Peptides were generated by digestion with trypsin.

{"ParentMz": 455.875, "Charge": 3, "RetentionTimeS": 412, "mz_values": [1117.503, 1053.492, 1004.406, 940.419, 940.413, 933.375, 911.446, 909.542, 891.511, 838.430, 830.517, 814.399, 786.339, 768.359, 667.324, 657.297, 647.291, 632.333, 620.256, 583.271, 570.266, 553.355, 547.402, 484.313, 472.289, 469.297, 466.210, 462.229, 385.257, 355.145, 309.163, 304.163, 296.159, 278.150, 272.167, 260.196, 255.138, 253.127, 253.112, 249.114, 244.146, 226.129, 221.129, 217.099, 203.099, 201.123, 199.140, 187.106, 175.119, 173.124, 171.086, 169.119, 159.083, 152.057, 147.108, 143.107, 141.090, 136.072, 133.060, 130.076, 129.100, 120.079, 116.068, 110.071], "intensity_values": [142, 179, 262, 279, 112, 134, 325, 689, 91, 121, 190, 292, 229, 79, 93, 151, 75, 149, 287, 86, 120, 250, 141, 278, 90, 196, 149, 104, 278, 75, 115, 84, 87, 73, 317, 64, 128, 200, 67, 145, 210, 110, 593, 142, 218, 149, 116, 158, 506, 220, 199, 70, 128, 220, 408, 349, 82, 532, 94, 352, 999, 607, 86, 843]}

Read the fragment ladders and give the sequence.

The precursor appears at m/z 455.875 with charge 3+; its neutral mass is 1364.603 Da.

y ions read from the C-terminal end; the starting point is water plus a proton (19.018):
y1 175.119: +156.101 = R
y2 304.163: +129.044 = E
y4 570.266: +266.103 = a gap, perhaps E + H
y5 657.297: +87.031 = S
y6 786.339: +129.042 = E
y7 933.375: +147.036 = M(+15.99)
y8 1004.406: +71.031 = A
y9 1117.503: +113.097 = L/I
Taking the last y ion from MH+ leaves 248.11 = a gap, perhaps F + T

Reading, N- to C-terminus: [248.11]LAM(+15.99)ES[266.103]ER (unresolved stretches are given as masses). Any L could be I.

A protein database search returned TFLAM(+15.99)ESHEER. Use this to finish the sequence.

- TF: calculated 248.116, observed 248.11
- HE: calculated 266.102, observed 266.103
Peptide mass: 1364.603 Da (calculated).

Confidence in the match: near certain
Fragment matches:
110.071,imm(H)
120.079,imm(F)
175.119,y1
221.129,a2
304.163,y2
570.266,y4
657.297,y5
786.339,y6
933.375,y7
940.413,y8-CH4SO
1004.406,y8
1053.492,y9-CH4SO
1117.503,y9